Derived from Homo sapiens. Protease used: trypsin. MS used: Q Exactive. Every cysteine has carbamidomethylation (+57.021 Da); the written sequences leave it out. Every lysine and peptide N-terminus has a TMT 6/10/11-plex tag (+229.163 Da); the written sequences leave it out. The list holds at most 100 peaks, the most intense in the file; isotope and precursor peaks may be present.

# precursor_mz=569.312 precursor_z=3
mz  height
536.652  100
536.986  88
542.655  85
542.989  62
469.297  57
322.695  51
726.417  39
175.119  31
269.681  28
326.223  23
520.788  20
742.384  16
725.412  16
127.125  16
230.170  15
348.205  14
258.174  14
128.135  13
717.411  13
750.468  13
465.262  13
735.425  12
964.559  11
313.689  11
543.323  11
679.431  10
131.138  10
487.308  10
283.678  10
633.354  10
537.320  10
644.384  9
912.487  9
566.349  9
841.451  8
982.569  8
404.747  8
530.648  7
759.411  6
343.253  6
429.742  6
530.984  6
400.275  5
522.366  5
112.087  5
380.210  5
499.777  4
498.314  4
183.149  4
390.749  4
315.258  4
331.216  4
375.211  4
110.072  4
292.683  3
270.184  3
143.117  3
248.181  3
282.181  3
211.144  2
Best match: LGS[Phospho]PLAVDEALRR (secure)
Elemental formula: C68[13C]4H126N20[15N]O24P
Theoretical neutral mass: 1704.9127 Da
Cleavages seen: 9 of 12
From protein: [F-actin]-monooxygenase MICAL3 (MICAL3, Q7RTP6)
Taxon: Homo sapiens
Neutral mass: 1704.914 Da
Order not fixed by the main ion series: S3-L5, A10-L11
What each peak is: {"112.087": "immonium R-NH3", "127.125": "tag reporter", "128.135": "tag reporter", "131.138": "tag reporter", "175.119": "y1+", "183.149": "PL-CO internal", "211.144": "PL internal", "230.170": "whole tag", "258.174": "y4++", "282.181": "PLA internal", "313.689": "y5-H2O++", "315.258": "a1+", "322.695": "y5++", "331.216": "y2+", "343.253": "b1+", "380.210": "y6++", "400.275": "b2+", "429.742": "y7++", "465.262": "y8++", "469.297": "b3-H3PO4+", "498.314": "y4-NH3+", "536.652": "parent-H3PO4+++", "536.986": "parent-H3PO4+++ M+1", "537.320": "parent-H3PO4+++ M+2", "566.349": "b4-H3PO4+", "633.354": "y12-H3PO4++", "644.384": "y5+", "679.431": "b5-H3PO4+", "742.384": "y6-NH3+", "750.468": "b6-H3PO4+", "759.411": "y6+", "841.451": "y7-NH3+", "912.487": "y8-NH3+", "964.559": "b8-H3PO4+"}